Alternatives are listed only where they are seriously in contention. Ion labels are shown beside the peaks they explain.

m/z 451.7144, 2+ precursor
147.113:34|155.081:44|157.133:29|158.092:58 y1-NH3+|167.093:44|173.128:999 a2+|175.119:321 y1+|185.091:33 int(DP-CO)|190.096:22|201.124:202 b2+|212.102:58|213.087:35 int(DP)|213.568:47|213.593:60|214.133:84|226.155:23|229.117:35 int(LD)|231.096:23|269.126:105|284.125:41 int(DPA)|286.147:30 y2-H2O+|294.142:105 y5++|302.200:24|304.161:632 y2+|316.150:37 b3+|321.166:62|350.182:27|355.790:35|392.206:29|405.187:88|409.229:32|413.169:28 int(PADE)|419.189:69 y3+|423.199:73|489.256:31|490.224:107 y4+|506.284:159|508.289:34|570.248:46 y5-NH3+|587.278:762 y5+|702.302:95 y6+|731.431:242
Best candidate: SLDPADER (confidence 99%)
PTMs: none
Calculated monoisotopic mass: 901.4141 Da
Mass error: +0.1 ppm
Source protein: Transcriptional repressor p66-beta (GATAD2B, Q8WXI9)
Protein positions: 17-24
Organism: Homo sapiens
Residues the ladder does not order: S1-L2

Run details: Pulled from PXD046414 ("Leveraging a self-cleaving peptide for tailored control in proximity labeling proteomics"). Sample origin: Homo sapiens. Protein cleavage by trypsin. Measured on Q Exactive HF. Charge deconvolution was applied to those fragments whose charge was readable.